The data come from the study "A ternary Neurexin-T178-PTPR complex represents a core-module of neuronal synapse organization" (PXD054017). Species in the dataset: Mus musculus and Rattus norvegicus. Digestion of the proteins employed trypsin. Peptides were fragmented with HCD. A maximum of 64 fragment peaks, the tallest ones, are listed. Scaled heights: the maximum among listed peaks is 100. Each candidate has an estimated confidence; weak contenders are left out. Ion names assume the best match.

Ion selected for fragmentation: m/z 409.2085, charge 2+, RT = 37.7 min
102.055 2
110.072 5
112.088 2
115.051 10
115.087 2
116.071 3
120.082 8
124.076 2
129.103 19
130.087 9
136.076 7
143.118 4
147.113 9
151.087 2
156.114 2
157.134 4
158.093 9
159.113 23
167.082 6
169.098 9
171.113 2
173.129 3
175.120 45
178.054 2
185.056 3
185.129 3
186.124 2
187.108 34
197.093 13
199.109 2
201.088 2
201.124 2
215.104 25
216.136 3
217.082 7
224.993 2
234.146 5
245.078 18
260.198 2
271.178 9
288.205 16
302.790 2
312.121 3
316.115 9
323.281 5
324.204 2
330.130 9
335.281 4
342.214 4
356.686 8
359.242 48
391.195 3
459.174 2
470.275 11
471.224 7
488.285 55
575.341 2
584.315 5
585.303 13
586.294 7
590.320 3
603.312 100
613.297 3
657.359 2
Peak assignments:
175.120	y(1) +R
288.205	y(2) +L
359.242	y(3) +A
488.285	y(4) +E
201.088	b(2) +EA
330.130	b(3) +E
459.174	b(4) +E
158.093	y(1)-NH3
271.178	y(2)-NH3
342.214	y(3)-NH3
470.275	y(4)-H2O
312.121	b(3)-H2O
102.055	a(1)
112.088	imm. R-NH3
Proposed sequence: EAEEALR - 85%; alternatively EEAEALR - 10%
Another sequence also explains some of the peaks.
Mass error: +5.7 ppm | Share of listed intensity explained: 34% | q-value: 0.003 | Precursor neutral mass: 816.402 Da | Residues whose order the peaks leave open: E1-A2